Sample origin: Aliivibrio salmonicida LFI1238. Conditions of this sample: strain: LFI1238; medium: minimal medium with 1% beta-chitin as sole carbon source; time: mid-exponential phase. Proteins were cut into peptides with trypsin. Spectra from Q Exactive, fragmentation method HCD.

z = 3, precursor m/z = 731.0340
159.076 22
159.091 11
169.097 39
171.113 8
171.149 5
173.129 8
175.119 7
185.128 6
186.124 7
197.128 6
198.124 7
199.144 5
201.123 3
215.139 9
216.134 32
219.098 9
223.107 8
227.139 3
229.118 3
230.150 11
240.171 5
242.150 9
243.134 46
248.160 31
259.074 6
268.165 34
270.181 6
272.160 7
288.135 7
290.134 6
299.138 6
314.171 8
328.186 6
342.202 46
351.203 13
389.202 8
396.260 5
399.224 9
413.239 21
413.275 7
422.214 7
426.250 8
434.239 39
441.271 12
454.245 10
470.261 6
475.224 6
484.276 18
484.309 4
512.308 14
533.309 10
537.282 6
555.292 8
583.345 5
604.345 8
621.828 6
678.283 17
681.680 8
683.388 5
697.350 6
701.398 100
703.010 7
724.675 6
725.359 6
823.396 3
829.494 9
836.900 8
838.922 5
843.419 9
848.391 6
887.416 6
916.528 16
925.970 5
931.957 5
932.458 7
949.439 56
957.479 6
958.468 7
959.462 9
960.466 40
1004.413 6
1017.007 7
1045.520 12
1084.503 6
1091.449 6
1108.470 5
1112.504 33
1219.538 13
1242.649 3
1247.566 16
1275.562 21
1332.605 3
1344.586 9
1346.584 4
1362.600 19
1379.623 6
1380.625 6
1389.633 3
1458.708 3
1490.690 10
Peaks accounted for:
159.076,b2
159.091,W immonium
169.097,int(PA)
171.113,int(GI)
198.124,int(SK-H2O)
216.134,int(SK)
230.150,y2-H2O
242.150,int(IGA)
248.160,y2
268.165,int(PAV)
272.160,b3
288.135,int(WT)
351.203,y6 2+
396.260,int(KPAV)
434.239,y3
454.245,int(PAVW)
475.224,b9 2+
533.309,y4
555.292,int(PAVWT)
604.345,y5
621.828,y10 2+
683.388,y6-H2O
697.350,y18 3+
701.398,y6
725.359,p-NH3 3+
829.494,y7
838.922,y13 2+
916.528,y8
931.957,y15 2+
932.458,y15 2+ isotope
949.439,b9
960.466,y16 2+
1017.007,y17 2+
1045.520,y18 2+
1084.503,a10
1112.504,b10
1242.649,y10
1247.566,a11
1275.562,b11
1344.586,b12-H2O
1362.600,b12
1490.690,b13
What it could be:
- TGIGADRYDYYSKPAVWTK, 99%
PTMs: none
Mass error: +2.6 ppm
Bonds covered: 14 of 18
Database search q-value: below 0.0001
From protein: Exported protein (VSAL_I1554, B6ELS1)